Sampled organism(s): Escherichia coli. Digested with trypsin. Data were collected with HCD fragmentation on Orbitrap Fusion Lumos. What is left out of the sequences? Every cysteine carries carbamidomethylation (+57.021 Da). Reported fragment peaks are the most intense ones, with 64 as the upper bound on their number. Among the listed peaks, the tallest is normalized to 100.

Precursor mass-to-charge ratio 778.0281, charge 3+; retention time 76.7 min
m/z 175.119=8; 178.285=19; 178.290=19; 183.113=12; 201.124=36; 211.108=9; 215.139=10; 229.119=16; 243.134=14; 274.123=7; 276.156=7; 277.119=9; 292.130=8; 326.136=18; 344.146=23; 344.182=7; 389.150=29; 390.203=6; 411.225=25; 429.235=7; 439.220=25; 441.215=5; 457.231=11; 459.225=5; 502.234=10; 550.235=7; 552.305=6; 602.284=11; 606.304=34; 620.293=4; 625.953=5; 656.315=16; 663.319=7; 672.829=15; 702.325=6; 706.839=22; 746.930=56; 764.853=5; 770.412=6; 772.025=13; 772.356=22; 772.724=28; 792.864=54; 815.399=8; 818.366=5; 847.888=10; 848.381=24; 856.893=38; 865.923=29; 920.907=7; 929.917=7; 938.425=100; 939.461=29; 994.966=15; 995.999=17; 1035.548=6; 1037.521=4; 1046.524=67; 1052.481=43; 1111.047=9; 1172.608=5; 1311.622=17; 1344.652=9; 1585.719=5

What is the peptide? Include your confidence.
EVDIYQGDTPFCHFAYIEK (prob. 99%)

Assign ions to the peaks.
- 201.124: a2
- 211.108: b2-H2O
- 215.139: internal-IE-CO
- 229.119: b2
- 243.134: internal-IE
- 276.156: y2
- 292.130: internal-YQ
- 326.136: b3-H2O
- 344.146: b3
- 429.235: a4
- 439.220: b4-H2O
- 457.231: b4
- 552.305: y4
- 602.284: b5-H2O
- 620.293: b5
- 656.315: y10++
- 706.839: y11++
- 770.412: y6
- 772.025: p-H2O+++
- 772.356: p-NH3+++
- 792.864: y13++
- 847.888: y14-H2O++
- 848.381: y14-NH3++
- 856.893: y14++
- 929.917: y15-NH3++
- 938.425: y15++
- 994.966: y16++
- 1052.481: y17++
- 1311.622: y10

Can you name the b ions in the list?
b2, b3, b4 and b5.

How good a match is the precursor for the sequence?
Since the calculated m/z is 778.0245, the error works out to +4.6 ppm.

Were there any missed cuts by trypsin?
Zero.